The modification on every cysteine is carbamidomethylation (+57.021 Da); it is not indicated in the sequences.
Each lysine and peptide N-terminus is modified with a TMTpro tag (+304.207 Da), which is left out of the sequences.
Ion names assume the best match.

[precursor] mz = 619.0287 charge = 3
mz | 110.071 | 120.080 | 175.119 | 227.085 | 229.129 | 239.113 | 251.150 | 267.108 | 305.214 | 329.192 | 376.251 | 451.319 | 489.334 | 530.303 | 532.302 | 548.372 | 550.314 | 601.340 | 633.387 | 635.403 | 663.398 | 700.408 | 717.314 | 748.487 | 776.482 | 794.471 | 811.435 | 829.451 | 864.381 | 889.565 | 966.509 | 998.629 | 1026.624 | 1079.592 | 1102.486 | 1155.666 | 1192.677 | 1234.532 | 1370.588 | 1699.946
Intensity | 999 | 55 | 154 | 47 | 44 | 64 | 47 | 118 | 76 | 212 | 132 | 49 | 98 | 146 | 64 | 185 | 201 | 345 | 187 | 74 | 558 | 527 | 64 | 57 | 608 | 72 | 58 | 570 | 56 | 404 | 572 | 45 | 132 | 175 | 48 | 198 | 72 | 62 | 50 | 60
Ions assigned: 175.12 [y1], 530.30 [y6], 601.34 [y7], 700.41 [y8], 829.45 [y9], 966.51 [y10], 1079.59 [y11], 1192.68 [y12], 550.31 [b3], 663.40 [b4], 776.48 [b5], 889.57 [b6], 1026.62 [b7], 1155.67 [b8], 229.13 [y2-NH3], 811.44 [y9-H2O], 532.30 [b3-H2O], 635.40 [a4], 748.49 [a5], 998.63 [a7], 239.11 [int. HE-CO], 251.15 [int. LH], 267.11 [int. HE], 110.07 [imm(H)], 305.21 [tag ion]
Proposed sequence: GTSLLLHEVAGVGAAR [confident, 99%]
Modifications: only the fixed ones; Chemical formula: C75[13C]7H140N22[15N]2O24; Mass error: -0.3 ppm; Matched intensity: 82%; Cleavages seen: 9 of 15; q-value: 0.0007; Precursor neutral mass: 1854.064 Da; Order not shown by the fragments: G1-S3, G11-A15

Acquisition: Proteins were subjected to digestion with trypsin. Which instrument? Orbitrap Exploris 480. Fragment m/z values are singly charged equivalents where a charge could be assigned, and as recorded otherwise.